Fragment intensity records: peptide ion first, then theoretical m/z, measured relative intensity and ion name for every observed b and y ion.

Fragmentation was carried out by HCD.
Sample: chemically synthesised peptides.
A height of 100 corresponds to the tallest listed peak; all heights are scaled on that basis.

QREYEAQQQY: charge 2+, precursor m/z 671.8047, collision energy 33
<pre>
{182.081, 28} y(1)
{285.167, 9} b(2)
{310.140, 16} y(2)
{353.661, 7} b(5)²⁺
{389.180, 11} b(6)²⁺
{414.210, 7} b(3)
{438.198, 4} y(3)
{453.209, 18} b(7)²⁺
{517.239, 10} b(8)²⁺
{577.273, 19} b(4)
{581.268, 6} b(9)²⁺
{706.315, 81} b(5)
{777.353, 75} b(6)
{905.411, 100} b(7)
{1033.470, 49} b(8)
{1161.528, 4} b(9)
</pre>

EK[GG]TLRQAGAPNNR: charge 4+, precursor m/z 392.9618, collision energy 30
<pre>
{175.119, 13} y(1)
{250.632, 82} y(4)²⁺
{289.162, 22} y(2)
{371.714, 4} b(5)²⁺
{372.188, 3} b(2)
{403.205, 80} y(3)
{435.743, 6} b(6)²⁺
{471.262, 7} b(7)²⁺
{473.235, 4} b(3)
{492.260, 2} y(9)²⁺
{499.773, 13} b(8)²⁺
{500.258, 100} y(4)
{535.291, 5} b(9)²⁺
{571.295, 2} y(5)
{599.326, 7} y(11)²⁺
{742.421, 4} b(5)
{870.479, 2} b(6)
{998.538, 4} b(8)
</pre>

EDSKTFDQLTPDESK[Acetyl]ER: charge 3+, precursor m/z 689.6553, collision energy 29
<pre>
{175.119, 3} y(1)
{245.077, 2} b(2)
{304.162, 1} y(2)
{451.714, 56} y(7)²⁺
{474.267, 2} y(3)
{476.206, 3} b(8)²⁺
{502.238, 12} y(8)²⁺
{532.748, 2} b(9)²⁺
{561.299, 9} y(4)
{583.272, 6} b(10)²⁺
{690.342, 22} y(5)
{708.320, 2} b(6)
{805.369, 17} y(6)
{823.347, 4} b(7)
{902.421, 100} y(7)
{951.405, 13} b(8)
{1003.469, 13} y(8)
{1064.490, 5} b(9)
{1116.553, 1} y(9)
{1165.537, 3} b(10)
</pre>

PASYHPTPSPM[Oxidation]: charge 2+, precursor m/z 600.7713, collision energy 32
<pre>
{166.053, 23} y(1)
{169.097, 3} b(2)
{256.129, 5} b(3)
{263.106, 100} y(2)
{350.138, 4} y(3)
{419.193, 2} b(4)
{447.191, 8} y(4)
{469.722, 3} b(9)²⁺
{518.248, 1} b(10)²⁺
{548.238, 2} y(5)
{556.251, 27} b(5)
{645.291, 5} y(6)
{653.304, 3} b(6)
{754.352, 11} b(7)
{782.350, 3} y(7)
{851.405, 3} b(8)
{938.437, 26} b(9)
{945.413, 2} y(8)
{1032.446, 3} y(9)
{1103.483, 5} y(10)
</pre>

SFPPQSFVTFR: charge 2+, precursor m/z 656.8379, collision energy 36
<pre>
{175.119, 11} y(1)
{235.108, 7} b(2)
{322.187, 6} y(2)
{423.235, 9} y(3)
{491.261, 58} y(8)²⁺
{522.303, 9} y(4)
{539.788, 100} y(9)²⁺
{557.272, 2} b(5)
{669.372, 11} y(5)
{756.404, 57} y(6)
{884.462, 32} y(7)
{981.515, 82} y(8)
{1078.568, 25} y(9)
</pre>

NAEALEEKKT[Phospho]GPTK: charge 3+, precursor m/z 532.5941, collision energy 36
<pre>
{147.113, 53} y(1)
{186.087, 63} b(2)
{248.160, 15} y(2)
{315.130, 33} b(3)
{345.213, 32} y(3)
{402.235, 100} y(4)
{420.223, 11} y(7)²⁺
{443.219, 18} b(8)²⁺
{605.808, 33} y(10)²⁺
{641.326, 49} y(11)²⁺
{705.847, 15} y(12)²⁺
{711.344, 21} y(6)
{839.439, 15} y(7)
{968.481, 19} y(8)
{1097.524, 13} y(9)
</pre>

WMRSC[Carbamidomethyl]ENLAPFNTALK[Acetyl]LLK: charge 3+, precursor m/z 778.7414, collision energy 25
<pre>
{147.113, 3} y(1)
{260.197, 3} y(2)
{373.281, 2} y(3)
{482.692, 19} b(7)²⁺
{539.234, 32} b(8)²⁺
{543.386, 4} y(4)
{561.260, 3} b(4)
{574.752, 24} b(9)²⁺
{593.863, 98} y(10)²⁺
{623.279, 2} b(10)²⁺
{629.382, 11} y(11)²⁺
{656.471, 6} y(5)
{727.508, 5} y(6)
{804.358, 3} b(13)²⁺
{828.555, 8} y(7)
{850.333, 4} b(6)
{942.598, 15} y(8)
{964.376, 12} b(7)
{1009.049, 1} y(17)²⁺
{1077.460, 10} b(8)
{1089.667, 8} y(9)
{1148.498, 63} b(9)
{1186.719, 100} y(10)
{1257.757, 7} y(11)
{1392.619, 1} b(11)
</pre>

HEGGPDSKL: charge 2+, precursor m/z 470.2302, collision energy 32
<pre>
{132.102, 8} y(1)
{260.197, 32} y(2)
{267.109, 100} b(2)
{324.130, 9} b(3)
{340.635, 10} b(7)²⁺
{347.229, 29} y(3)
{381.152, 40} b(4)
{593.231, 100} b(6)
{673.352, 37} y(7)
{680.263, 69} b(7)
{802.394, 26} y(8)
</pre>

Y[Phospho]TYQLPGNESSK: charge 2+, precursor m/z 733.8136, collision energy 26
<pre>
{147.113, 3} y(1)
{321.177, 3} y(3)
{345.085, 8} b(2)
{450.219, 1} y(4)
{508.148, 5} b(3)
{561.775, 5} y(10)²⁺
{621.284, 3} y(6)
{636.207, 16} b(4)
{718.337, 100} y(7)
{749.291, 18} b(5)
{831.421, 26} y(8)
{959.479, 8} y(9)
{1122.543, 4} y(10)
</pre>

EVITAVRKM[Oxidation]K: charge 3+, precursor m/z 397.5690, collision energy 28
<pre>
{147.113, 4} y(1)
{229.118, 3} b(2)
{294.148, 2} y(2)
{339.210, 3} y(5)²⁺
{374.729, 20} y(6)²⁺
{425.252, 100} y(7)²⁺
{481.794, 50} y(8)²⁺
{531.329, 2} y(9)²⁺
{578.344, 2} y(4)
{677.413, 5} y(5)
{748.450, 9} y(6)
{849.497, 6} y(7)
</pre>

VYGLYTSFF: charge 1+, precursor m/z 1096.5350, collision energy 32
<pre>
{166.086, 3} y(1)
{263.139, 30} b(2)
{313.155, 18} y(2)
{320.160, 100} b(3)
{400.187, 4} y(3)
{433.245, 18} b(4)
{596.308, 4} b(5)
{664.298, 2} y(5)
{697.356, 2} b(6)
</pre>

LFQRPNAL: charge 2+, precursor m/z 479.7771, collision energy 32
<pre>
{132.102, 12} y(1)
{203.139, 6} y(2)
{261.160, 8} b(2)
{378.711, 1} b(6)²⁺
{389.218, 1} b(3)
{414.235, 10} y(4)
{423.235, 2} y(7)²⁺
{545.319, 7} b(4)
{570.336, 16} y(5)
{698.394, 100} y(6)
{756.415, 11} b(6)
{827.452, 9} b(7)
{845.463, 53} y(7)
</pre>

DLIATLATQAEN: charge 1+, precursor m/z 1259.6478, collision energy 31
<pre>
{133.061, 12} y(1)
{229.118, 40} b(2)
{342.202, 77} b(3)
{413.239, 65} b(4)
{514.287, 100} b(5)
{562.247, 19} y(5)
{627.371, 44} b(6)
{698.408, 44} b(7)
{799.456, 23} b(8)
</pre>